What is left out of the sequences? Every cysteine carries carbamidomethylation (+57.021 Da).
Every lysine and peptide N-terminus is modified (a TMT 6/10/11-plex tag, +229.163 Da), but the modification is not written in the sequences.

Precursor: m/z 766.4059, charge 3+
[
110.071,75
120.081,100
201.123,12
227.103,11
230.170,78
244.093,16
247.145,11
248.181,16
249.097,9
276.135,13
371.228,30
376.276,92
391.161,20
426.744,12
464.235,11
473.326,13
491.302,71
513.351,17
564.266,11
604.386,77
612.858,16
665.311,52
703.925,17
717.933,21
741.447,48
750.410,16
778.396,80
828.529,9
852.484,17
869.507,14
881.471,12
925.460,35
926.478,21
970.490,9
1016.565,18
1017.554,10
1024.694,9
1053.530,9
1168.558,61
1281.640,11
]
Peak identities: 376.276 is y1; 491.302 is y2; 604.386 is y3; 741.447 is y4; 371.228 is y4^2; 869.507 is y5; 1016.565 is y6; 564.266 is b3; 665.311 is b4; 778.396 is b5; 925.460 is b6; 1053.530 is b7; 1168.558 is b8; 1281.640 is b9; 852.484 is y5-NH3; 426.744 is y5-NH3^2; 244.093 is internal QD; 276.135 is internal FQ; 391.161 is internal FQD; 110.071 is immonium H; 120.081 is immonium F; 230.170 is intact tag
Sequences that fit:
- SSCTLFQDIFQHLDK	99%
Modifications: only the fixed ones
Elemental formula: C97[13C]8H163N23[15N]2O30S
Precursor mass error: +1.4 ppm
Intensity explained: 80%
Cleavages seen: 12 of 14
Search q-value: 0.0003
Source protein: Multiple inositol polyphosphate phosphatase 1 (MINPP1, Q9UNW1)
Position in protein: 335-349
Species: Homo sapiens
Measured neutral mass: 2296.196 Da

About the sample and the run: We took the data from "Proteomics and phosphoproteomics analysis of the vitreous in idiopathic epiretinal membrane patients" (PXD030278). The biological material was derived from Homo sapiens. Experimental condition: material: vitreous humor. Protein cleavage by trypsin. Acquisition: HCD on Orbitrap Exploris 480.